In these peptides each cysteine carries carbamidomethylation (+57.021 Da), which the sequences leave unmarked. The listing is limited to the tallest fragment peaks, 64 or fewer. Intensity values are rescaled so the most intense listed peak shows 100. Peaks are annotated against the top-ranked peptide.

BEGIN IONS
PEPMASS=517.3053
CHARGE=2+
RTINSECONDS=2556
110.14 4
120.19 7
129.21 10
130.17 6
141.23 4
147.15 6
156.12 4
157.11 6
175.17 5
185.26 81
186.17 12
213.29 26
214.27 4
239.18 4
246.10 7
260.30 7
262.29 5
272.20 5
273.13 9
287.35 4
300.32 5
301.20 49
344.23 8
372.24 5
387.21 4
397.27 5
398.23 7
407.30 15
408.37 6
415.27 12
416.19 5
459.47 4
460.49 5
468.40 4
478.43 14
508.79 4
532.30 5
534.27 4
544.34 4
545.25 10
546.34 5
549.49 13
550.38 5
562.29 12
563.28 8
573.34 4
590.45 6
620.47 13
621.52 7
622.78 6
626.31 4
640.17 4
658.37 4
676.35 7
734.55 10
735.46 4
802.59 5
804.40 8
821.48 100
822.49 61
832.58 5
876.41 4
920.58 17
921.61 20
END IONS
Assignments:
120.19,immonium F
129.21,y1-H2O
147.15,y1
185.26,a2
213.29,b2
260.30,y2
272.20,a3
300.32,b3
397.27,b4-NH3
407.30,y3
468.40,b5-NH3
478.43,y4
549.49,y5
550.38,y5 isotope
620.47,y6
621.52,y6 isotope
734.55,y7
735.46,y7 isotope
821.48,y8
822.49,y8 isotope
920.58,y9
Peptide matches:
* IVSNAAAFLK	0.99
Modifications: none | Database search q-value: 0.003 | Protein match: Long-chain-fatty-acid--CoA ligase 5 (ACSL5, Q9ULC5) | Residues: 278-287 | Organism: Homo sapiens | Precursor neutral mass: 1032.596 Da | Peptide ends: one end was not made by the enzyme

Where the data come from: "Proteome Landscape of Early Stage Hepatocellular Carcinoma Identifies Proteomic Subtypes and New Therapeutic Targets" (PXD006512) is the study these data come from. organism=Homo sapiens. Proteomic profiling of tumor and paired non-tumor liver tissues from patients with early-stage hepatocellular carcinoma, used to define proteomic subtypes with different clinical outcomes and candidate therapeutic targets. Each sample was pre-fractionated and analysed label-free. For digestion, trypsin was used. The peptide ions were fragmented by HCD; the mass spectrometer was Orbitrap Fusion. MS2 resolution: low (0.5 m/z tolerance).